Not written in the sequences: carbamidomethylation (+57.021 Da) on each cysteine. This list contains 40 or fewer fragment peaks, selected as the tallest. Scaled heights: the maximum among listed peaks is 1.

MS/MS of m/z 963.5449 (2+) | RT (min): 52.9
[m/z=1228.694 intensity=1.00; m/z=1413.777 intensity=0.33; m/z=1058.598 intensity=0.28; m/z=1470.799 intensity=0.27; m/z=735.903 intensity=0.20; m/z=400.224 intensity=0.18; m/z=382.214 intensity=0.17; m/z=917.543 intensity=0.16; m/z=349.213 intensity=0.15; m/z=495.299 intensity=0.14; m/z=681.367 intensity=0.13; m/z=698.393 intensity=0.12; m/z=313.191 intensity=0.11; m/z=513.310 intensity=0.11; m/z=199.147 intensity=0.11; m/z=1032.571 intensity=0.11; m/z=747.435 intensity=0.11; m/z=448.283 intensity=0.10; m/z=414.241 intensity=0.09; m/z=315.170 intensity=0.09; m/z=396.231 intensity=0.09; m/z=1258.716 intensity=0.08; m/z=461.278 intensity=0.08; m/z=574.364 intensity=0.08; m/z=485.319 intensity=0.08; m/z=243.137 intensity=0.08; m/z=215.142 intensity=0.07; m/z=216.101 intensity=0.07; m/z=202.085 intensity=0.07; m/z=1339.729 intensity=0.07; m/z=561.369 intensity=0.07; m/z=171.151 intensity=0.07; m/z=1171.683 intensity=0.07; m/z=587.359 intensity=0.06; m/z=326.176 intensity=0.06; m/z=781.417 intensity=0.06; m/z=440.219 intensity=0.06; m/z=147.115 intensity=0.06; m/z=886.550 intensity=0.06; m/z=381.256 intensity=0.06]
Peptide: VVNSLGQPVDGLGEIVTTK
Probability correct: 0.99
Mods: none | Mass error: +14.7 ppm | Share of listed intensity explained: 69% | Bonds covered: 12 of 18 | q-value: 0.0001 | Source protein: ATP synthase subunit alpha (atpA, A0AAW9K0G7) | Organism: Carnobacterium maltaromaticum | Stretches of unproven order: G6-Q7, P8-V9, G11-L12, G13-E14
Fragment assignments:
147.115,y1
171.151,a2
199.147,b2
202.085,internal-NS
313.191,b3
315.170,internal-NSL
349.213,y3
382.214,b4-H2O
396.231,internal-LGQP
400.224,b4
414.241,internal-VNSL
440.219,internal-QPVD
448.283,y4
495.299,b5-H2O
513.310,b5
561.369,y5
681.367,b7-NH3
698.393,b7
747.435,y7
917.543,y9
1032.571,y10
1228.694,y12
1339.729,y13-NH3
1413.777,y14
Looks chimeric with: ELTNPDSLGDAQILSGVAK/2 at m/z 964.52, with b2 243.137, y5 461.278, y6 574.364, y9 886.550, y11 1058.598, y12 1171.683, y13 1258.716, y15 1470.799

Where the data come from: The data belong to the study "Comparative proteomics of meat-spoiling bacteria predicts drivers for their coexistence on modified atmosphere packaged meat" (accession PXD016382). The sample: material: bacterial cells; medium: meat simulation medium; time: exponential growth phase. The proteins underwent trypsin digestion. Measured on Q Exactive HF-X (HCD).